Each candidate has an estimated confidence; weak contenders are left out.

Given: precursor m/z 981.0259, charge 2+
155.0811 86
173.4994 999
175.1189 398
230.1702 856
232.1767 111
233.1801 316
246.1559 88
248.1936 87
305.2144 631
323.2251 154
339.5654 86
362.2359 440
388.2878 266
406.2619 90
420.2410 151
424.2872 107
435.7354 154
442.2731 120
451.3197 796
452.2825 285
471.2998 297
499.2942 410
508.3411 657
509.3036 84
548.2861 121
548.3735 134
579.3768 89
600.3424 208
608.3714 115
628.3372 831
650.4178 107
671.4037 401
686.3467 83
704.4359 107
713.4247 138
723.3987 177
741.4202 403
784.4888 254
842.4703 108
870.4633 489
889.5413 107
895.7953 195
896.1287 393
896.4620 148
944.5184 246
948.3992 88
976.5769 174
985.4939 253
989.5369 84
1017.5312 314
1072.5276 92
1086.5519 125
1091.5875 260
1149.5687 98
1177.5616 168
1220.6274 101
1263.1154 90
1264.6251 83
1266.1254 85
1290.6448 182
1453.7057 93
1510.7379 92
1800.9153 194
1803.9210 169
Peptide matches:
- [TMTpro]-GHELEFC[Carbamidomethyl]LYGK[TMTpro] 0.99
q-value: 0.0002; Protein: Sortilin (Sort1, O54861); Residues: 694-704; Order not fixed by the main ion series: none
Interpreted peaks: 451.3197 [y1], 508.3411 [y2], 671.4037 [y3], 784.4888 [y4], 944.5184 [y5], 1091.5875 [y6], 1220.6274 [y7], 362.2359 [b1], 499.2942 [b2], 628.3372 [b3], 741.4202 [b4], 870.4633 [b5], 435.7354 [b5^2+], 1017.5312 [b6], 1177.5616 [b7], 1290.6448 [b8], 1453.7057 [b9], 1510.7379 [b10], 471.2998 [a2], 600.3424 [a3], 713.4247 [a4], 842.4703 [a5], 989.5369 [a6], 1149.5687 [a7], 305.2144 [intact tag]

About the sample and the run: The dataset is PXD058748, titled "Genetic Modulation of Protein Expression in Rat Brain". The sample derives from Rattus norvegicus. Conditions of this sample: material: whole brain. Digestion was done with trypsin. Precursors were fragmented using HCD; instrument: Orbitrap Fusion.